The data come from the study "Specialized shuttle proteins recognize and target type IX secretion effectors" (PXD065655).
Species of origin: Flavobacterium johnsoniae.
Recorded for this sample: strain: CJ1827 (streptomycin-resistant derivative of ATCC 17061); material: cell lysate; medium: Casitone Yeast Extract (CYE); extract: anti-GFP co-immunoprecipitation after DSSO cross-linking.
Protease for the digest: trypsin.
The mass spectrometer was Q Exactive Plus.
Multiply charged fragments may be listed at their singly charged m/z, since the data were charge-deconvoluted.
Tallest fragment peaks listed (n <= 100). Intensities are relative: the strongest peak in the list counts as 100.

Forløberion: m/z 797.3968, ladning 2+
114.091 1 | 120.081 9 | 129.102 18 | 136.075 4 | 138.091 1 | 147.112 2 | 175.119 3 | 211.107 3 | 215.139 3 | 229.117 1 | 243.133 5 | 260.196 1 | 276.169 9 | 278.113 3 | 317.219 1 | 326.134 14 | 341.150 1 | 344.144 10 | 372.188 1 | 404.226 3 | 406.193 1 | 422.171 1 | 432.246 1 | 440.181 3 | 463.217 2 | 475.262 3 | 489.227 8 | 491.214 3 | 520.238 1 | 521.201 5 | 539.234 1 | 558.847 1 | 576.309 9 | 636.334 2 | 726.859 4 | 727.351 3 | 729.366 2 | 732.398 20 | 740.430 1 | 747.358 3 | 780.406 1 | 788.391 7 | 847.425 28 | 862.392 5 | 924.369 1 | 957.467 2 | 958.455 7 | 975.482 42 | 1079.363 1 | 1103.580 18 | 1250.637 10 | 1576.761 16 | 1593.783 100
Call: [+27.9949]-ISDFKQDGVTAQTR
Certainty: 0.90
Chemical formula: C67H108N20O25
Monoisotopic mass: 1592.7794 Da
From protein: Peptidase family M1 (SAMN05444388_101750, A0A1M5H924)
Protein positions: 136-149
Taxon: Flavobacterium johnsoniae
Observed mass: 1592.779 Da
Residues the ladder does not order: G8-V9
Interpreted peaks: 175.119 is y1; 276.169 is y2; 404.226 is y3; 475.262 is y4; 576.309 is y5; 732.398 is y7; 847.425 is y8; 975.482 is y9; 1103.580 is y10; 1250.637 is y11; 726.859 is y13++; 229.117 is b2; 344.144 is b3; 491.214 is b4; 747.358 is b6; 862.392 is b7; 957.467 is y9-H2O; 958.455 is y9-NH3; 211.107 is b2-H2O; 326.134 is b3-H2O; 114.091 is a1; 463.217 is a4; 788.391 is p-H2O++; 1593.783 is p; 372.188 is internal KQD; 120.081 is F immonium